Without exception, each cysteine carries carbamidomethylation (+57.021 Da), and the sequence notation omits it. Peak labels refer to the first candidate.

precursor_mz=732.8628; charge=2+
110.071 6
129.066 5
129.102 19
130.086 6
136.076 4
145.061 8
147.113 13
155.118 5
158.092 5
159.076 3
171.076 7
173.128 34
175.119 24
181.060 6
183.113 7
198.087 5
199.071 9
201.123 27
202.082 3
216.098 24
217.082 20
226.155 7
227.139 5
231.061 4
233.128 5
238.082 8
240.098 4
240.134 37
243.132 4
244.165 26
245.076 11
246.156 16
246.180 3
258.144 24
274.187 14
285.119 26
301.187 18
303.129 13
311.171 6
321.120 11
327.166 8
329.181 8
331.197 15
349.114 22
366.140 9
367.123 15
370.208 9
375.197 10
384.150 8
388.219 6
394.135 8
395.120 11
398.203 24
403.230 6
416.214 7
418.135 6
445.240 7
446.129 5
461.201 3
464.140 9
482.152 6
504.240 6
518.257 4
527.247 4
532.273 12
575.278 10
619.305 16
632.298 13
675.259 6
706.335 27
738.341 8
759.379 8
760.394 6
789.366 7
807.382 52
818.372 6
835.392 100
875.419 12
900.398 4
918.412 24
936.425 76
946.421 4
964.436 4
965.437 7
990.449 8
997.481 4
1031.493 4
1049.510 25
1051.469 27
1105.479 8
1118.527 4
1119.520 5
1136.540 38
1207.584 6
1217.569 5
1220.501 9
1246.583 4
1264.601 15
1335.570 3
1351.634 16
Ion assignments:
| m/z | ion |
|---|---|
| 129.07 | internal GA |
| 129.10 | y1-H2O+ |
| 130.09 | y1-NH3+ |
| 145.06 | internal SG |
| 147.11 | y1+ |
| 159.08 | internal AS |
| 173.13 | a2+ |
| 183.11 | b2-H2O+ |
| 198.09 | internal SGA-H2O |
| 201.12 | b2+ |
| 202.08 | internal SN |
| 216.10 | internal SGA |
| 226.16 | y2-H2O+ |
| 227.14 | y2-NH3+ |
| 240.13 | b3-H2O+ |
| 243.13 | internal IE |
| 244.17 | y2+ |
| 258.14 | b3+ |
| 301.19 | a4+ |
| 303.13 | internal SGAS |
| 311.17 | b4-H2O+ |
| 329.18 | b4+ |
| 331.20 | y3+ |
| 388.22 | a5+ |
| 398.20 | b5-H2O+ |
| 416.21 | b5+ |
| 445.24 | y4+ |
| 532.27 | y5+ |
| 619.31 | y6+ |
| 706.34 | y7+ |
| 789.37 | y8-H2O+ |
| 807.38 | y8+ |
| 918.41 | y9-H2O+ |
| 936.43 | y9+ |
| 1031.49 | y10-H2O+ |
| 1049.51 | y10+ |
| 1118.53 | y11-H2O+ |
| 1119.52 | y11-NH3+ |
| 1136.54 | y11+ |
| 1207.58 | y12+ |
| 1246.58 | y13-H2O+ |
| 1264.60 | y13+ |
| 1351.63 | y14+ |
Peptide: ISGASIETSSSNSPK
Match probability: 0.99
Modified residues: none; Mass error: +0.5 ppm; Intensity explained: 54%; Bonds covered: 14 of 14; Precursor neutral mass: 1463.711 Da

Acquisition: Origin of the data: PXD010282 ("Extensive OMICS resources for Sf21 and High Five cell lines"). The study's record names Spodoptera frugiperda and Trichoplusia ni. Experimental condition: strain: Sf21; material: cells; extract: tryptic peptides, high pH reversed-phase prefractionated; method: MaxQuant Andromeda peak list, HCD FTMS. The proteins underwent trypsin digestion. Charge deconvolution was applied to those fragments whose charge was readable.